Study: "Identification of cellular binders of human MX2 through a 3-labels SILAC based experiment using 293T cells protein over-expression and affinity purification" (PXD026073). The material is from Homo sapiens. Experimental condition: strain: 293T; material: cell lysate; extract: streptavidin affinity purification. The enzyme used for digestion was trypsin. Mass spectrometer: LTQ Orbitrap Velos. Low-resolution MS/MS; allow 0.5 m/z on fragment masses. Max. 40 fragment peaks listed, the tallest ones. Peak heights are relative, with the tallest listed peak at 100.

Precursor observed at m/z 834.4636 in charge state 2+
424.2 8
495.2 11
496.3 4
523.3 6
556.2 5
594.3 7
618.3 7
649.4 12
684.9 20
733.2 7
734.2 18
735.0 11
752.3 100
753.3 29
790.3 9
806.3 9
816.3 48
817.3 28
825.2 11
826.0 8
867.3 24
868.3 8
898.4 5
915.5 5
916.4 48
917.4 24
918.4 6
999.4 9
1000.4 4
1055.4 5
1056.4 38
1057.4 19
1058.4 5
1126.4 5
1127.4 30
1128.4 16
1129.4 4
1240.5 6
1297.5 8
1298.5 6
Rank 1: VTVAGLAGK(+4)DPVQC(cam)SR(+6)
Certainty: 99%
Chemical formula: C63[13C]6H116[2H]4N22O23S; Monoisotopic mass: 1666.9070 Da; Intensity explained: 71%; Bonds covered: 8 of 15; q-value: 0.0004; Stretches of unproven order: V1-V3, G5-L6, P11-V12, Q13-R16
Fragment ions: b6-H2O = 523.3; y4 = 556.2; b7-H2O = 594.3; y12(2+) = 649.4; y13(2+) = 684.9; y14(2+) or y6-H2O = 734.2; y6 = 752.3; y6 13C = 753.3; prec-H2O(2+) = 825.2; y7 = 867.3; y7 13C = 868.3; b10-H2O = 898.4; b10 = 916.4; b10 13C = 917.4; y8 = 999.4; y8 13C = 1000.4; y9 = 1056.4; y9 13C = 1057.4; y10 = 1127.4; y10 13C = 1128.4; y12 = 1297.5; y12 13C = 1298.5